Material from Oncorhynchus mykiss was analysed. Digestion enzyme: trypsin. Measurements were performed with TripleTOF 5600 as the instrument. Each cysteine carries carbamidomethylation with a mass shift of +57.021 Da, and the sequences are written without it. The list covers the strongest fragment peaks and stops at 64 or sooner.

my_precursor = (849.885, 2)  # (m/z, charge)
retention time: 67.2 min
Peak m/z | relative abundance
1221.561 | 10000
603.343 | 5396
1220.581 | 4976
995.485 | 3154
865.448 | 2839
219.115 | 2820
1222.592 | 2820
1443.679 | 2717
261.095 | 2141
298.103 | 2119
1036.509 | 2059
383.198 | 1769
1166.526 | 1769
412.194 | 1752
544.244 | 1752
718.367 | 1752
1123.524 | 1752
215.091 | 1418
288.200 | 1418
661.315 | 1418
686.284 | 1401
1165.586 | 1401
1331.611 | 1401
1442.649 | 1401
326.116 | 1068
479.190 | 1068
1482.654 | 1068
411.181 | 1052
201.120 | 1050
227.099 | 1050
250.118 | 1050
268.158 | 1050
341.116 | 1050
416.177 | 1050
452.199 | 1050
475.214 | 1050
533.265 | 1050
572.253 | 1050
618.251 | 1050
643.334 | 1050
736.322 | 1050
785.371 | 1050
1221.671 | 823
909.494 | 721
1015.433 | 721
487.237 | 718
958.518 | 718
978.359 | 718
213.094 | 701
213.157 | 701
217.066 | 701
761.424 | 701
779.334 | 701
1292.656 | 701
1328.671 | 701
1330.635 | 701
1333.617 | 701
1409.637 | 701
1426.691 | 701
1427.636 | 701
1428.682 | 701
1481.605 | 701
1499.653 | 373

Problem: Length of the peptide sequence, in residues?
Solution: The peptide is 14 residues long.

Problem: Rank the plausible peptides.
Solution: FAMEPEEFDSEVLR (0.99)

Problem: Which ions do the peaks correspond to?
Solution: y5 at 603.343, y10 at 1220.581, y7 at 865.448, b2 at 219.115, y6 at 718.367, y9 at 1123.524, y2 at 288.200, y11-H2O at 1331.611, b4 at 479.190